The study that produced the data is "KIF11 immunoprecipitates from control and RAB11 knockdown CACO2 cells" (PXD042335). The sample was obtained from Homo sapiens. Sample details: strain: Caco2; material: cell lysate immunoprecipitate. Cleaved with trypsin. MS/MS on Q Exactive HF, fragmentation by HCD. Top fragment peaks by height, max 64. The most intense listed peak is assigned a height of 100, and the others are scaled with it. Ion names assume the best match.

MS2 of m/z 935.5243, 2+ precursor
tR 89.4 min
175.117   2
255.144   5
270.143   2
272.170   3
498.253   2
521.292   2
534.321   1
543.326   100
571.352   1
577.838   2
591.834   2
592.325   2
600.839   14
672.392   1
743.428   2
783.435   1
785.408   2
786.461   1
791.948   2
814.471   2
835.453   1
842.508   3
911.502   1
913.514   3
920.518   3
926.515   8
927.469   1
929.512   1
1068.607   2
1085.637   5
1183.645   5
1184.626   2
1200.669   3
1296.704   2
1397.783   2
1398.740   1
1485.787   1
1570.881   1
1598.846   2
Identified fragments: 175.117 y1 | 255.144 y2-NH3 | 270.143 b3-H2O | 272.170 y2 | 498.253 internal PATLN[+0.9840] | 534.321 y10-H2O(2+) | 543.326 y10(2+) | 571.352 y5 | 591.834 y11-H2O(2+) | 592.325 y11-NH3(2+) | 600.839 y11(2+) | 672.392 y6 | 743.428 y7 | 783.435 y15-NH3(2+) | 785.408 b8 | 791.948 y15(2+) | 835.453 y16(2+) | 842.508 y8 | 926.515 prec-H2O(2+) | 1068.607 y10-NH3 | 1085.637 y10 | 1183.645 y11-NH3 | 1200.669 y11 | 1296.704 y12-NH3 | 1397.783 y13-NH3 | 1398.740 b14 | 1485.787 b15 | 1598.846 b16
Shortlist:
1. LSSPATLN[+0.9840]SRVATVSLPR (secure)
Precursor mass error: +1.1 ppm | Explained intensity: 90% | Organism: Sus scrofa | Precursor neutral mass: 1869.034 Da | Order taken from the database: L1-S2, P4-L7, S9-R10